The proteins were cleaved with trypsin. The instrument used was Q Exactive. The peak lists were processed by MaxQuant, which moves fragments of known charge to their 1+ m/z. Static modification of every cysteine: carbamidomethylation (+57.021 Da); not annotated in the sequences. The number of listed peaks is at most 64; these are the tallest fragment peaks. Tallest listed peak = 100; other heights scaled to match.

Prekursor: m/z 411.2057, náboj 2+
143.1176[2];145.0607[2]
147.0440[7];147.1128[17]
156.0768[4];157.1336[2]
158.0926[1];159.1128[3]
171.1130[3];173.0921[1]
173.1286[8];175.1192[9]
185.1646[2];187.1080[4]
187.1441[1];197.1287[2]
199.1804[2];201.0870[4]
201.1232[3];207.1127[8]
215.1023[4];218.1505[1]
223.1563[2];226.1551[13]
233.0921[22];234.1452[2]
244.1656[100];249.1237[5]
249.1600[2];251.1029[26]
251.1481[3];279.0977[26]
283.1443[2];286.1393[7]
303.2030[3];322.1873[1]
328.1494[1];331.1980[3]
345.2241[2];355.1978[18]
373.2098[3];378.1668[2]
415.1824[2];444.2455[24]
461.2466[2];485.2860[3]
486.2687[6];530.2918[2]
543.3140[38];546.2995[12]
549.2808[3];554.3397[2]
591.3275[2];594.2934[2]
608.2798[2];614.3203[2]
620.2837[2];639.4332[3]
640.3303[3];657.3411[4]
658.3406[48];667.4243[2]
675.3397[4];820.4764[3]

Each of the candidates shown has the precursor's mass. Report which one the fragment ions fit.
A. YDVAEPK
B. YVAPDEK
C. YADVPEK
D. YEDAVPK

A; YDVAEPK.

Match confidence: 0.99
Peak identities:
143.1176,internal VA-CO
147.1128,y1
171.1130,internal VA
173.0921,internal AE-CO
187.1080,internal DV-CO
201.0870,internal AE
215.1023,internal DV
226.1551,y2-H2O
244.1656,y2
251.1029,a2
279.0977,b2
286.1393,internal DVA
355.1978,y3-H2O
373.2098,y3
378.1668,b3
415.1824,internal DVAE
444.2455,y4
543.3140,y5
640.3303,y6-H2O
658.3406,y6